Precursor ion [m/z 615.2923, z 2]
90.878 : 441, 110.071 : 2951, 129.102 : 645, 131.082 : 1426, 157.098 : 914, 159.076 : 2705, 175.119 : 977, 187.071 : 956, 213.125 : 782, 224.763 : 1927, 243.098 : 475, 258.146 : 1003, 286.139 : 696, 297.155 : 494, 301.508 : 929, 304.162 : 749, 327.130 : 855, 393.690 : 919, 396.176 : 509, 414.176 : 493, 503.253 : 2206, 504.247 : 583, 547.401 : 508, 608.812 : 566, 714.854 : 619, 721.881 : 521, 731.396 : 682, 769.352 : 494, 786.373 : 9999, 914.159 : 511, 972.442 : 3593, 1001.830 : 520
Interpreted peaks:
129.102: int. VG-28
131.082: a2
157.098: int. VG
159.076: b2
175.119: y1
187.071: int. GE
258.146: b3
286.139: int. VGE
297.155: b4-18
393.690: y8^2
503.253: y5
769.352: y8-17
786.373: y8
972.442: y10
Best match: SAVGEPADSSGPR
Estimated probability: 90%
Molecular formula: C49H80N16O21
Monoisotopic mass: 1228.5684 Da
Precursor error: +1.3 ppm
Explained intensity: 65%
Bond coverage: 5 of 12
Observed mass: 1228.570 Da

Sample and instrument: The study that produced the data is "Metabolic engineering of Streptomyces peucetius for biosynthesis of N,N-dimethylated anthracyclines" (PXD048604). This sample is of Streptomyces peucetius subsp. caesius origin. The industrial Streptomyces peucetius strain G001 was engineered with aclarubicin and rhodomycin pathway genes and a dnrS deletion to produce N,N-dimethylated anthracyclines. Label-free quantitative proteomics of the engineered strain MAG304, grown in E1 medium and harvested after 2, 3 or 4 days, was used to check whether the P450 DoxA is abundant enough. Protease used: trypsin. Spectra from Q Exactive HF, fragmentation method HCD.